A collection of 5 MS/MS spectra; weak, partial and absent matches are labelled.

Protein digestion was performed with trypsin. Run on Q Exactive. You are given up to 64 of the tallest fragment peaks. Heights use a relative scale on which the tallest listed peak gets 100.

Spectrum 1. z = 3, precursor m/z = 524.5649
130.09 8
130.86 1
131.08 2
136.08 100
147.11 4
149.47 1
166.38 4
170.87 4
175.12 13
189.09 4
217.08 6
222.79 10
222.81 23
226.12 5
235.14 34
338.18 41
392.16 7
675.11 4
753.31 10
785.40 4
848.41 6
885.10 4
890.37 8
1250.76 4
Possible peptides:
1. YVSETTHADNDYR at M+1, 0.75
Peak assignments:
136.08	imm Y
175.12	y1
189.09	internal SE-CO
217.08	internal SE
235.14	a2
338.18	y2
753.31	y6
890.37	y7

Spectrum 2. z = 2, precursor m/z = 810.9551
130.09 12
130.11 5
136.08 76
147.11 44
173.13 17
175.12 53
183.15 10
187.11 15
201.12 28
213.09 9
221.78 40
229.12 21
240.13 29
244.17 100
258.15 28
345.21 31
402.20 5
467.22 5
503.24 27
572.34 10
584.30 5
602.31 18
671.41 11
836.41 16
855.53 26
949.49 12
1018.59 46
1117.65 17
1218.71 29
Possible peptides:
1. SGEKTVYAIVNITPK at M+1, 0.99
Peak assignments:
130.09	y1-NH3
136.08	imm Y
147.11	y1
173.13	internal TV-CO
201.12	internal TV
240.13	internal EK-H2O
244.17	y2
258.15	internal EK
345.21	y3
402.20	b4
503.24	b5
572.34	y5
584.30	b6-H2O
602.31	b6
671.41	y6
836.41	b8
855.53	y8
949.49	b9
1018.59	y9
1117.65	y10
1218.71	y11

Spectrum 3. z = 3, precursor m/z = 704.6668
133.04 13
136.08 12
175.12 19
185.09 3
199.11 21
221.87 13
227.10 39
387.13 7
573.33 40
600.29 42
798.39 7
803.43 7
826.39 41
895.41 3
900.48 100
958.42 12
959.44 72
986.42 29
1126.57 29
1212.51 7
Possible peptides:
1. RPVSC(+57.02)PEC(+57.02)PEPTQ(+0.98)PTVTR, 0.90
Peak assignments:
133.04	imm C(cam)
175.12	y1
199.11	internal PT
227.10	internal PE
387.13	internal C(+57.02)PE
573.33	y5
600.29	b5
798.39	a7
803.43	y7
826.39	b7
900.48	y8
958.42	a8
986.42	b8
1126.57	y10
1212.51	b10

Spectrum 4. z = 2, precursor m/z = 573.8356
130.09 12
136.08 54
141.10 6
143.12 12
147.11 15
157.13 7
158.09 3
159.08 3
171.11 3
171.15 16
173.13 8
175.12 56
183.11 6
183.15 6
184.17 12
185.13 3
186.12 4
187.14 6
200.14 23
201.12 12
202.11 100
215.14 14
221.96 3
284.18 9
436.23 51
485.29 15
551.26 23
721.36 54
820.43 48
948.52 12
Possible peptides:
1. VVKVGIN(+0.98)GFGR, 0.99
Peak assignments:
143.12	internal GI-CO
158.09	y1-NH3
171.11	internal GI
171.15	a2
175.12	y1
436.23	y4
551.26	y5
721.36	y7
820.43	y8
948.52	y9

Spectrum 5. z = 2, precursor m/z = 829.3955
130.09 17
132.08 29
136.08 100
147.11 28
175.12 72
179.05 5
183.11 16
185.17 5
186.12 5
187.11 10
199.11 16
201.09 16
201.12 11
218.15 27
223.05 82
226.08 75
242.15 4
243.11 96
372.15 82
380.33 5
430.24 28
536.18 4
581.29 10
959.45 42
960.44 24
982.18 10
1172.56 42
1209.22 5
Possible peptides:
1. NQEINVYNTAEYAK at M+1, 0.99
Peak assignments:
130.09	y1-NH3
136.08	imm Y
147.11	y1
201.09	internal AE
201.12	y2-NH3
218.15	y2
226.08	b2-NH3
243.11	b2
372.15	b3
581.29	y5
959.45	y8
1172.56	y10